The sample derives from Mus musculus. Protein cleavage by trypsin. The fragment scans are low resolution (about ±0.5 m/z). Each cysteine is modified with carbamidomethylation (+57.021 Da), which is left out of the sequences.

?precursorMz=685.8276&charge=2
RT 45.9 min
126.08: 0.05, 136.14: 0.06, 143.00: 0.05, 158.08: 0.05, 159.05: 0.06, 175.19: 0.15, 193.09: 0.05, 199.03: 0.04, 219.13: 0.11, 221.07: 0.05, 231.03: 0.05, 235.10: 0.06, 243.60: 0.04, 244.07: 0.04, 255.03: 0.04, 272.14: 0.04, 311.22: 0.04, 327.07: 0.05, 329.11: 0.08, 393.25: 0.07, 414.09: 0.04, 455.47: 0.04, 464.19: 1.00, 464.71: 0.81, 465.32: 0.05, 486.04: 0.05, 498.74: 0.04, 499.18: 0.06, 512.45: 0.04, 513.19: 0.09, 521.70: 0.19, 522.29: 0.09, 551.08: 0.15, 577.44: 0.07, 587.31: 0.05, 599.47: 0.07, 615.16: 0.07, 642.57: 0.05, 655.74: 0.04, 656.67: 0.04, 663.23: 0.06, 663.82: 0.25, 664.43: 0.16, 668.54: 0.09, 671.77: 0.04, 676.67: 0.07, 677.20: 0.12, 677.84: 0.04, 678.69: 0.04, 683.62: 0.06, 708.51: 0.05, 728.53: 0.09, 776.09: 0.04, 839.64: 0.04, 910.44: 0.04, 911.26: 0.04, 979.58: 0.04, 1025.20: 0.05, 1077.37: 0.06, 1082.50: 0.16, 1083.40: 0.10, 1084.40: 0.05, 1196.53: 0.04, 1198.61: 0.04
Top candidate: TGIGN[Deamidated]GYRGTMSR
P(correct): 95%
Other possibilities: none
Formula: C55H91N19O20S; Intensity explained: 40%; Bonds covered: 8 of 12; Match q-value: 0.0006; Protein: Plasminogen (Plg, P20918); Protein's organism: Mus musculus; Precursor neutral mass: 1369.641 Da; Residues the ladder does not order: T1-G2, G6-Y7, G9-T10, M11-S12
Peak identities: 464.19 = y8 2+; 521.70 = y9 2+; 664.43 = b7; 1082.50 = y10-NH3; 175.19 = y1; 551.08 = y5; 1083.40 = y10-NH3 M+1; 329.11 = b4; 393.25 = y3; 136.14 = imm(Y); 159.05 = b2; 158.08 = y1-NH3; 910.44 = y8-NH3; 311.22 = b4-H2O; 1196.53 = b12; 272.14 = b3